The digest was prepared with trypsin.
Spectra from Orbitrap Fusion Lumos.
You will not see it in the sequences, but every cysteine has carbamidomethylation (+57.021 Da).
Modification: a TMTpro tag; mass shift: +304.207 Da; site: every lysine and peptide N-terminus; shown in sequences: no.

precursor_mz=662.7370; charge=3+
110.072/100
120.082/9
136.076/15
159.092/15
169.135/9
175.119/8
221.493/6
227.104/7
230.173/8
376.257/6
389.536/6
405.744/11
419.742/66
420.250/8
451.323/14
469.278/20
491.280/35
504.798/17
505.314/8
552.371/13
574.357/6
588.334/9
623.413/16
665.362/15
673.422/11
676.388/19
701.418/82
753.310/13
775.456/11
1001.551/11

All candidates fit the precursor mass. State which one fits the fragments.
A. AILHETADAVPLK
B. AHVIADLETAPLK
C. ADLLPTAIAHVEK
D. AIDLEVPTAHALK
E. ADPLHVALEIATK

E; ADPLHVALEIATK. b and y ions matched in the spectrum: 2 for A, 2 for B, 3 for C, 3 for D and 10 for E.

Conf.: 0.99
Annotated peaks:
imm(H)	110.072
b1	376.257
b5++	419.742
y1	451.323
b6++	469.278
b2	491.280
b7++	504.798
y2	552.371
b3	588.334
y3	623.413
a4	673.422
b4	701.418